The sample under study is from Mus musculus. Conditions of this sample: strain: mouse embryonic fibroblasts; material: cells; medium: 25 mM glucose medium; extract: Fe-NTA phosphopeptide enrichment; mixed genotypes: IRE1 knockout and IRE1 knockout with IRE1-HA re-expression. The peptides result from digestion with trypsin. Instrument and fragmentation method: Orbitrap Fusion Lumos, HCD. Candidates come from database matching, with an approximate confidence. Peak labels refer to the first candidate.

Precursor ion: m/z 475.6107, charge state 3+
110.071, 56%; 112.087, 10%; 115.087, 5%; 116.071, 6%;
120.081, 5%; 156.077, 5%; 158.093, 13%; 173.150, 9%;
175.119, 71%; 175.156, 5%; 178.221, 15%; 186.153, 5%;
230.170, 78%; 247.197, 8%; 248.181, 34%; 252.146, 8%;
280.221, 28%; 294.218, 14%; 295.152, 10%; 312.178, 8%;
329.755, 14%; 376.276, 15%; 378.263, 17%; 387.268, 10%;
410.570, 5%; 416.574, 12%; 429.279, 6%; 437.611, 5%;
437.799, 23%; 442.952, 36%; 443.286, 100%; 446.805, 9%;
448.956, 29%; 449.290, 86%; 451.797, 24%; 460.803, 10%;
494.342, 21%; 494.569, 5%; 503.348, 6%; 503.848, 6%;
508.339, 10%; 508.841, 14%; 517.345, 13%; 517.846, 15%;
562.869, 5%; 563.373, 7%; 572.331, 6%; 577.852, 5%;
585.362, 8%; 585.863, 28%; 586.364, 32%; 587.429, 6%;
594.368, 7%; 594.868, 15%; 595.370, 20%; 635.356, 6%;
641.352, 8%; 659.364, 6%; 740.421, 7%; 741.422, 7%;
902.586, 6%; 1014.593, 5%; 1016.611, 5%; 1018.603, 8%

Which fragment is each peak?
- y1, 175.119
- y2, 312.178
- y4, 572.331
- b1, 587.429
- b1 2+, 294.218
- y1-NH3, 158.093
- y2-NH3, 295.152
- y5-H3PO4, 641.352
- y6-H3PO4, 740.421
- b3-H3PO4 2+, 378.263
- b4-H3PO4, 902.586
- b4-H3PO4 2+, 451.797
- b5-H3PO4 2+, 508.339
- prec-H3PO4 3+, 442.952
- H immonium, 110.071
- R-NH3 immonium, 112.087
- F immonium, 120.081
- intact tag, 230.170

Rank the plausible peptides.
[+229.1629]-K[+229.1629]VS[+79.9663]FLHR - 99%

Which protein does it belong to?
Rho guanine nucleotide exchange factor 10-like protein (Arhgef10l, A2AWP8), residues 266 to 272.

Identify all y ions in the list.
y1, y2 and y4.

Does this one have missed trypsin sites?
It contains 1, located after K1.